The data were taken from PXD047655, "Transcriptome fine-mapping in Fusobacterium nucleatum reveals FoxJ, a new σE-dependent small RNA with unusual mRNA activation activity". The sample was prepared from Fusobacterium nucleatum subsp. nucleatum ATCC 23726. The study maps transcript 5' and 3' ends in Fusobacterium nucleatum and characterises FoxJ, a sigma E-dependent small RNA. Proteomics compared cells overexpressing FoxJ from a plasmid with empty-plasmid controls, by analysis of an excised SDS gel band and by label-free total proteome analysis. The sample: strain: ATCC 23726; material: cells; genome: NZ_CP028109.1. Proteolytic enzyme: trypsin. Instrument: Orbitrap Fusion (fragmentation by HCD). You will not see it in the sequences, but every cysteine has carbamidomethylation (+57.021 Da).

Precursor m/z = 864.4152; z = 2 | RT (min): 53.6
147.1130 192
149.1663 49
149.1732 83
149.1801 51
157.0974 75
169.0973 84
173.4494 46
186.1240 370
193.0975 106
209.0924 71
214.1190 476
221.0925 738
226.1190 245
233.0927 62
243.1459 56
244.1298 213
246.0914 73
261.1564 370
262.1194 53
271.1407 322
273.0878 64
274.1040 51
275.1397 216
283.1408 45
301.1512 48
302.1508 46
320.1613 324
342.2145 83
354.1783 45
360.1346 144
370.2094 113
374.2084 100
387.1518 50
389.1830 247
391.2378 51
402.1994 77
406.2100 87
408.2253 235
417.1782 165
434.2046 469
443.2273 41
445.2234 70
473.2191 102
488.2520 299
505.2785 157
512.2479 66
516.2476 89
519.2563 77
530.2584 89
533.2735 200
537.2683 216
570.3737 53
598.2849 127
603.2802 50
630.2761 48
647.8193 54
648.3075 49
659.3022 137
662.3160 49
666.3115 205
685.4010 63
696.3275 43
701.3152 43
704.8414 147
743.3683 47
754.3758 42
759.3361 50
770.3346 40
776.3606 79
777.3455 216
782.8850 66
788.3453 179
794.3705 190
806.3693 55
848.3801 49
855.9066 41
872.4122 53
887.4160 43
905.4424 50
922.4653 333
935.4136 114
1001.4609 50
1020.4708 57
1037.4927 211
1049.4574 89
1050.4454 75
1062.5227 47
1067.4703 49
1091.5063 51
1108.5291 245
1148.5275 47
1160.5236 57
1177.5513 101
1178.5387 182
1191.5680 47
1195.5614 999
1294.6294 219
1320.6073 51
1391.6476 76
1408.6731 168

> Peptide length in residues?
A total of 15 residues.

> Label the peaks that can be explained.
y1 at 147.11, y2 at 261.16, y3 at 408.23, y4 at 537.27, y5 at 666.31, y6 at 794.37, y7 at 922.47, y8 at 1037.49, y9 at 1108.53, y10 at 1195.56, y10^2 at 598.28, y11 at 1294.63, y11^2 at 647.82, y12 at 1408.67, y12^2 at 704.84, y13^2 at 754.38, y14^2 at 782.89, b2 at 221.09, b3 at 320.16, b4 at 434.20, b5 at 533.27, b8 at 806.37, b10 at 1062.52, b11 at 1191.57, b12 at 1320.61, y2-18 at 243.15, y2-17 at 244.13, y4-18 at 519.26, y6-18 at 776.36, y6-17 at 777.35, y7-17 at 905.44, y8-17 at 1020.47, y9-17 at 1091.51, y10-18 at 1177.55, y10-17 at 1178.54, y12-17 at 1391.65, y12-17^2 at 696.33, b3-18 at 302.15, b4-17 at 417.18, b5-17 at 516.25, b6-17 at 603.28, a2 at 193.10, a4 at 406.21, a5 at 505.28, precursor-17^2 at 855.91, internal GV at 157.10, internal VN-28 at 186.12, internal VN at 214.12, internal FN at 262.12, internal GVN at 271.14, internal SAD at 274.10, internal NVS-18 at 283.14, internal NVS at 301.15, internal GVNV at 370.21, internal QEE at 387.15, internal SADK at 402.20, internal ADKQ at 443.23

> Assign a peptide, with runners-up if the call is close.
YGVNVSADKQEEFNK
Conf.: near certain

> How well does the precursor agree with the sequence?
Referenced to the computed m/z of 864.4154, the error is -0.2 ppm.